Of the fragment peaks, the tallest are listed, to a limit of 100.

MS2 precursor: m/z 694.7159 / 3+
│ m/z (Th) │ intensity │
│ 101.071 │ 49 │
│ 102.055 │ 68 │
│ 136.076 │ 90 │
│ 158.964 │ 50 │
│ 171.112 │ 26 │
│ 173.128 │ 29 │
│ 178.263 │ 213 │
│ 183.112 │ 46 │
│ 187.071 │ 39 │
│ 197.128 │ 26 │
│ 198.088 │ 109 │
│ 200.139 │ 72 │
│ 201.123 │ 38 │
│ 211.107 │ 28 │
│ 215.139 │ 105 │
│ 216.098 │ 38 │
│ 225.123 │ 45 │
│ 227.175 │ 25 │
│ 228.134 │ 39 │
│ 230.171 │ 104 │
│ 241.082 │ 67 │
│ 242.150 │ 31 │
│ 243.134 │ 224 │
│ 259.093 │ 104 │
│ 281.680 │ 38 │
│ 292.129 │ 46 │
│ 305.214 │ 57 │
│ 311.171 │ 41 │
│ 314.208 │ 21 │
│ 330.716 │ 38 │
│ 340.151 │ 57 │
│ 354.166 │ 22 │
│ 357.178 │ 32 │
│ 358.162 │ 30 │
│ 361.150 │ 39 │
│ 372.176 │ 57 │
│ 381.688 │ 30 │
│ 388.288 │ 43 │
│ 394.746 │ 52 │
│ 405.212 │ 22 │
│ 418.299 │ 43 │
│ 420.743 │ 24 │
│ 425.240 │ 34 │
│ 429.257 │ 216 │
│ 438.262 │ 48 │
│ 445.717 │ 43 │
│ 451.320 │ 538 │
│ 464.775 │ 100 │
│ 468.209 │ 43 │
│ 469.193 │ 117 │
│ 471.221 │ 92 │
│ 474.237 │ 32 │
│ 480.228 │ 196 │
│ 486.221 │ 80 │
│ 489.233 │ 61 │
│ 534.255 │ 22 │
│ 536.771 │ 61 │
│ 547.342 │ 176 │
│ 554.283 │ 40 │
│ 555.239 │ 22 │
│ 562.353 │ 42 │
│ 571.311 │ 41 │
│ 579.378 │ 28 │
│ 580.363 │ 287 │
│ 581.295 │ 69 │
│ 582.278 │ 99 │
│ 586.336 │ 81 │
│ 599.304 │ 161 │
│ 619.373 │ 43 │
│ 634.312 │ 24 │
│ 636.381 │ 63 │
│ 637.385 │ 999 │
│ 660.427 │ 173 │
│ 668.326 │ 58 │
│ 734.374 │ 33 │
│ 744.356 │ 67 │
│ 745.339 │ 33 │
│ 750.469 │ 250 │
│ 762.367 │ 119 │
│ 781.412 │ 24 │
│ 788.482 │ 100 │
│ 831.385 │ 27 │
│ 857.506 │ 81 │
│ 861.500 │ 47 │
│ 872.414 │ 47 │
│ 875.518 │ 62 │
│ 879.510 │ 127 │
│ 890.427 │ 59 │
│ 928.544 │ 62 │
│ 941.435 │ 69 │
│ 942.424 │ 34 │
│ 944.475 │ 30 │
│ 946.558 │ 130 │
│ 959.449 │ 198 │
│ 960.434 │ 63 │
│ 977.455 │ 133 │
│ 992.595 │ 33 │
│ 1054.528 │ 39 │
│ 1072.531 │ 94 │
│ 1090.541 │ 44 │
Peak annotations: 101.071: a1, 102.055: immonium E, 136.076: immonium Y, 171.112: LG internal, 173.128: SL-CO internal, 183.112: SL-H2O internal, 187.071: GE internal, 198.088: QS-H2O internal, 200.139: a2, 201.123: SL internal, 211.107: b2-NH3, 215.139: EL-CO internal, 216.098: QS internal, 225.123: EL-H2O internal, 227.175: LL internal, 228.134: b2, 241.082: EE-H2O internal, 243.134: EL internal, 259.093: EE internal, 281.680: y2-H2O^2, 292.129: YQ internal, 305.214: whole tag, 314.208: SLL internal, 340.151: b3-NH3, 354.166: EEL-H2O internal, 357.178: b3, 358.162: VEE internal, 372.176: EEL internal, 405.212: LYQ internal, 451.320: y1, 468.209: b4-H2O, 469.193: b4-NH3, 486.221: b4, 534.255: ELYQ internal, 562.353: y2-H2O, 571.311: a5, 580.363: y2, 581.295: b5-H2O, 582.278: b5-NH3, 599.304: b5, 619.373: y3-H2O, 637.385: y3, 734.374: a6, 744.356: b6-H2O, 745.339: b6-NH3, 750.469: y4, 762.367: b6, 861.500: y5-H2O, 872.414: b7-H2O, 879.510: y5, 890.427: b7, 959.449: b8-H2O, 960.434: b8-NH3, 977.455: b8, 992.595: y6, 1072.531: b9-H2O, 1090.541: b9
Proposed sequence: QVEELYQSLLELGEK[TMTpro], probability 0.99
Mods: a TMTpro tag on K15
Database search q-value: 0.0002
Protein: Spectrin alpha chain, non-erythrocytic 1 (Sptan1, P16546)
Protein's organism: Mus musculus
Residues the ladder does not order: Q1-V2

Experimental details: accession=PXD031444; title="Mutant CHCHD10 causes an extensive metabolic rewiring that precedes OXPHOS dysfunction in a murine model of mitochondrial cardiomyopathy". The material is from Mus musculus. Protease: trypsin. The measurements used Orbitrap Fusion Lumos as the mass spectrometer and HCD for fragmentation.